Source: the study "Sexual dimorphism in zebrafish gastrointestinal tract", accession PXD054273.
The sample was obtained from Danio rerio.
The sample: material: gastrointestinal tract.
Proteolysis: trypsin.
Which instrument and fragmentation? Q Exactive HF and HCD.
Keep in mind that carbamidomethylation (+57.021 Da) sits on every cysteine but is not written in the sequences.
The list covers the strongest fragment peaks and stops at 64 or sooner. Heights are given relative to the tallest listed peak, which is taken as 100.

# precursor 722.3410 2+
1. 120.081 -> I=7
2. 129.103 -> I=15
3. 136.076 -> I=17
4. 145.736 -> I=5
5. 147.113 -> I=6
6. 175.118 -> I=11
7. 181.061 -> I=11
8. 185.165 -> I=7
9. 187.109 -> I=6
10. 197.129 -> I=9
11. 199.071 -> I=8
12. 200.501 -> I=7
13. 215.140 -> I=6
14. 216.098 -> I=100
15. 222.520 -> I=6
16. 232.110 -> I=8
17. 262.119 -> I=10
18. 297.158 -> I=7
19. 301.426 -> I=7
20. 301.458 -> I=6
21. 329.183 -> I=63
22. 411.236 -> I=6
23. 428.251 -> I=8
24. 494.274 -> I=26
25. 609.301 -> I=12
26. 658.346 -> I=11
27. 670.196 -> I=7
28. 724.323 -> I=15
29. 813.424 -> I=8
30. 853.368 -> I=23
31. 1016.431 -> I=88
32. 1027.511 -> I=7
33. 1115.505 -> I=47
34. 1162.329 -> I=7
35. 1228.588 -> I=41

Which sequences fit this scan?
SQLVYEDDYGVR (99%)

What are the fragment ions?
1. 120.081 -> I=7 ?
2. 129.103 -> I=15 ?
3. 136.076 -> I=17 imm(Y)
4. 145.736 -> I=5 ?
5. 147.113 -> I=6 ?
6. 175.118 -> I=11 y1
7. 181.061 -> I=11 ?
8. 185.165 -> I=7 ?
9. 187.109 -> I=6 ?
10. 197.129 -> I=9 ?
11. 199.071 -> I=8 b2-NH3
12. 200.501 -> I=7 ?
13. 215.140 -> I=6 ?
14. 216.098 -> I=100 b2
15. 222.520 -> I=6 ?
16. 232.110 -> I=8 ?
17. 262.119 -> I=10 ?
18. 297.158 -> I=7 ?
19. 301.426 -> I=7 ?
20. 301.458 -> I=6 ?
21. 329.183 -> I=63 b3
22. 411.236 -> I=6 ?
23. 428.251 -> I=8 b4
24. 494.274 -> I=26 y4
25. 609.301 -> I=12 y5
26. 658.346 -> I=11 ?
27. 670.196 -> I=7 ?
28. 724.323 -> I=15 y6
29. 813.424 -> I=8 ?
30. 853.368 -> I=23 y7
31. 1016.431 -> I=88 y8
32. 1027.511 -> I=7 ?
33. 1115.505 -> I=47 y9
34. 1162.329 -> I=7 ?
35. 1228.588 -> I=41 y10